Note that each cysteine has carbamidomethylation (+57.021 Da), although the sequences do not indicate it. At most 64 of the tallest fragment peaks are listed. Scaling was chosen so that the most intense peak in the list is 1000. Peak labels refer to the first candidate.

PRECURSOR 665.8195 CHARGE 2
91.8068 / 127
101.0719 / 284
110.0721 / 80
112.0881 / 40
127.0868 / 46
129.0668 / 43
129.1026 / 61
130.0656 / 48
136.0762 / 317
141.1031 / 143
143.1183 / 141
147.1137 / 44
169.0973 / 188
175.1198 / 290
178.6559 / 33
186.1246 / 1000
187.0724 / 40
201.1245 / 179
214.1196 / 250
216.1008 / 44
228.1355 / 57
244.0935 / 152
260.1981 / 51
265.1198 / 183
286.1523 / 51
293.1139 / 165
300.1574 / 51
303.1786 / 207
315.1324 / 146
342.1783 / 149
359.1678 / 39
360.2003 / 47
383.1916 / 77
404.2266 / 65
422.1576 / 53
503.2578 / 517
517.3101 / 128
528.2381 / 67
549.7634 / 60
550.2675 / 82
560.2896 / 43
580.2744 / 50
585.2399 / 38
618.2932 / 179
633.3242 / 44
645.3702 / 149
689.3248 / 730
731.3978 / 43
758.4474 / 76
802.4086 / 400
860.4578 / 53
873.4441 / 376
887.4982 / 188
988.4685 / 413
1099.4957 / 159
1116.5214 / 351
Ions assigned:
y1+: 175.1198
y2+: 303.1786
y4+: 503.2578
y5+: 618.2932
y6+: 689.3248
y7+: 802.4086
y8+: 873.4441
y9+: 988.4685
y10+: 1116.5214
b2+: 214.1196
b3+: 342.1783
b5+: 528.2381
y2-NH3+: 286.1523
y10-NH3+: 1099.4957
y10-H2O++: 549.7634
a2+: 186.1246
int DA: 187.0724
int QD-CO: 216.1008
int VQ: 228.1355
int QD: 244.0935
int DAI: 300.1574
int QDA: 315.1324
immonium Q: 101.0719
immonium R-NH3: 112.0881
y10-H2O++ iso1: 550.2675
ID: NVQDAIADAEQR picked at isotope +1
Confidence: good
Chemical formula: C53H88N18O22
Stretches of unproven order: N1-V2, A9-E10

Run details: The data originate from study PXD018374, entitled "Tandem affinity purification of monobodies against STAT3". The sample was obtained from Homo sapiens. Measurements were performed with Q Exactive as the instrument.